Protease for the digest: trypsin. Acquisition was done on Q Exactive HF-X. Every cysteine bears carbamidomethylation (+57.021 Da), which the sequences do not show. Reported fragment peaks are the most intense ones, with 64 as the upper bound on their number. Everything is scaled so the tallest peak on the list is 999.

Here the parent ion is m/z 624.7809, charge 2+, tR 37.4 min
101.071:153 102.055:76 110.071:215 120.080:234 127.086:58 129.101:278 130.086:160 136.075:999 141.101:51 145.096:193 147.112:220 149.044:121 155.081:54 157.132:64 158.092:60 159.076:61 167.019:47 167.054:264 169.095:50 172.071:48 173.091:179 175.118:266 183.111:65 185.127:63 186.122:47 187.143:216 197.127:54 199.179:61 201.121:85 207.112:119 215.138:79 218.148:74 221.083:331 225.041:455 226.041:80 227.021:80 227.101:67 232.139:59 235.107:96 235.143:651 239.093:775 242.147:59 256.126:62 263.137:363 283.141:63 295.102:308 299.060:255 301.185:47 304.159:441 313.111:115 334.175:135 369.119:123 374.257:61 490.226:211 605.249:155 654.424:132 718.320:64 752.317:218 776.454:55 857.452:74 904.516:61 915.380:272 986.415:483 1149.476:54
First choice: VYAYFDADER
Reliability: 99%
Calculated monoisotopic mass: 1247.5459 Da
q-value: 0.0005
Fragment annotation: [(102.055, "imm E"), (120.080, "imm F"), (136.075, "imm Y"), (158.092, "y1-NH3"), (175.118, "y1"), (207.112, "YA-CO internal"), (235.107, "YA internal"), (235.143, "a2"), (263.137, "b2"), (304.159, "y2"), (334.175, "b3"), (490.226, "y4"), (605.249, "y5"), (752.317, "y6"), (915.380, "y7"), (986.415, "y8"), (1149.476, "y9")]